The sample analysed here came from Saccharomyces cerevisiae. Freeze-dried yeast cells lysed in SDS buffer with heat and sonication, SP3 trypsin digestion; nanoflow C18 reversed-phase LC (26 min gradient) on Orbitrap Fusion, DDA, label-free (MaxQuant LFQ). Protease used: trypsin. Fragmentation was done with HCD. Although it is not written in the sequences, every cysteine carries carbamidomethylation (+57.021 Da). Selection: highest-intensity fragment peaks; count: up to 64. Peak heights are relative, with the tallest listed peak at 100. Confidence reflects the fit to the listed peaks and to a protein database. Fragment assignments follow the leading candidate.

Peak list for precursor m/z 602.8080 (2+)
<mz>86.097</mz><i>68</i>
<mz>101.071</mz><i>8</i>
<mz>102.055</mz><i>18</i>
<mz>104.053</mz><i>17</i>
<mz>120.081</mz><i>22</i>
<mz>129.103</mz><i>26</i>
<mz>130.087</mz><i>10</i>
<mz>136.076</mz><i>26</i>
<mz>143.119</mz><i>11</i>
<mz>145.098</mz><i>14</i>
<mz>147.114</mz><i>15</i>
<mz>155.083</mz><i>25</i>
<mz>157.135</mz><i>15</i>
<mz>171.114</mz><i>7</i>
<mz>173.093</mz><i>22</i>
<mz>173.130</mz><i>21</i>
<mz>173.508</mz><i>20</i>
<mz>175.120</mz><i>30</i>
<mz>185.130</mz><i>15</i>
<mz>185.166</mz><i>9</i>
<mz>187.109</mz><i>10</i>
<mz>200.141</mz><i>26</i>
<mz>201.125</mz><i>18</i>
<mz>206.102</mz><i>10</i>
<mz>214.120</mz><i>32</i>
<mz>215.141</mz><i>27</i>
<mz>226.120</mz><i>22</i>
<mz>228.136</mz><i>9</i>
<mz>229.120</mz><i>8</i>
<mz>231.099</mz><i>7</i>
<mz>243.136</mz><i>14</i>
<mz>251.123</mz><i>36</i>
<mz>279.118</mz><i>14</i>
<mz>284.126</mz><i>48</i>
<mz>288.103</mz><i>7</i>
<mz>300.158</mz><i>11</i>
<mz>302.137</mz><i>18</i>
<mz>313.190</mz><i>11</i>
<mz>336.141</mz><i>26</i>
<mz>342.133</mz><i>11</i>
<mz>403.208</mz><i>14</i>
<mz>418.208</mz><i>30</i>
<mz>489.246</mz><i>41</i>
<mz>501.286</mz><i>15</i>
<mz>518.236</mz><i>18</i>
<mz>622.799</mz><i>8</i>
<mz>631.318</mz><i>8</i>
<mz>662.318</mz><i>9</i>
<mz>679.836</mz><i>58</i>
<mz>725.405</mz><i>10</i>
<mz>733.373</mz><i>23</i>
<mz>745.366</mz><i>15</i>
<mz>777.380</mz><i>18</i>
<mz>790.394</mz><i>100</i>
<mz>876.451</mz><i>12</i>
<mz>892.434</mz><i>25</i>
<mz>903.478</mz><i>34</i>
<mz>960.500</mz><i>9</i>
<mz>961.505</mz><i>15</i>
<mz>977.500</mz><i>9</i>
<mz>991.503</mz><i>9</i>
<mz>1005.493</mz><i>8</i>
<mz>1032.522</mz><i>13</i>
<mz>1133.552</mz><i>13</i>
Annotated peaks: y1+ = 175.120, y4+ = 418.208, y5+ = 489.246, y7+ = 733.373, y8+ = 790.394, y9+ = 903.478, y10+ = 1032.522, b2+ = 173.093, b3+ = 302.137, b2-H2O+ = 155.083, b3-H2O+ = 284.126, a2+ = 145.098, int(ELG) = 300.158, int(LAGA) = 313.190, imm. L/I = 86.097, imm. E = 102.055, imm. M = 104.053
First choice: ATELGMLAGADR (confidence 99%)
Elemental formula: C49H85N15O18S
Monoisotopic mass: 1203.5918 Da
Bond coverage: 7 of 11
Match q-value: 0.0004
Precursor neutral mass: 1203.601 Da
Residues the ladder does not order: A1-T2, M6-L7, G9-D11